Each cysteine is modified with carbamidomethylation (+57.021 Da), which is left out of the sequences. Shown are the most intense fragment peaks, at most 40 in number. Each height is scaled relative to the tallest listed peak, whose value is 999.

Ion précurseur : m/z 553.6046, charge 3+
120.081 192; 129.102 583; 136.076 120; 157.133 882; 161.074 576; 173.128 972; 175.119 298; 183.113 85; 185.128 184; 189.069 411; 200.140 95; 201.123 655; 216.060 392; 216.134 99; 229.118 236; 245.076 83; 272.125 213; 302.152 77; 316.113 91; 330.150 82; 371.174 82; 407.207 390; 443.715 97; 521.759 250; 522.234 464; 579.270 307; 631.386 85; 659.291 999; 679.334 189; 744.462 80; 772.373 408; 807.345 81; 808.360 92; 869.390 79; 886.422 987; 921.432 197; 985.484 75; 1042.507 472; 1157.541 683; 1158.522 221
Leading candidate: GMISIDGVNIHDMTR (99%)
Modified residues: none
Calculated monoisotopic mass: 1657.7916 Da
Precursor error: +0.2 ppm
Intensity explained: 72%
Backbone bonds with an ion: 11 of 14
Protein: ABC transporter ATP-binding protein (IGS65_003580, A0AAX1K4F0)
Protein positions: 399-413
Observed mass: 1657.792 Da
Fragment matches: 175.119 [y1] | 407.207 [y3] | 522.234 [y4] | 659.291 [y5] | 330.150 [y5^2] | 772.373 [y6] | 886.422 [y7] | 443.715 [y7^2] | 985.484 [y8] | 1042.507 [y9] | 521.759 [y9^2] | 1157.541 [y10] | 579.270 [y10^2] | 679.334 [y12^2] | 189.069 [b2] | 302.152 [b3] | 869.390 [y7-17] | 371.174 [b4-18] | 161.074 [a2] | 173.128 [internal-IS-28] | 183.113 [internal-IS-18] | 201.123 [internal-IS] | 229.118 [internal-ID] | 272.125 [internal-DGV]

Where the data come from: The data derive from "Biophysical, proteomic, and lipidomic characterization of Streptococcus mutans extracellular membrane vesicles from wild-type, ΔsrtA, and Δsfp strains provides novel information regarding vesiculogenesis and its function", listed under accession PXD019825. Sample: Streptococcus mutans serotype C. Sample conditions: material: cytoplasmic membrane; medium: Terleckyj defined medium; genotype: sfp deletion. Digestion was done with trypsin. The peptides were measured on Q Exactive HF.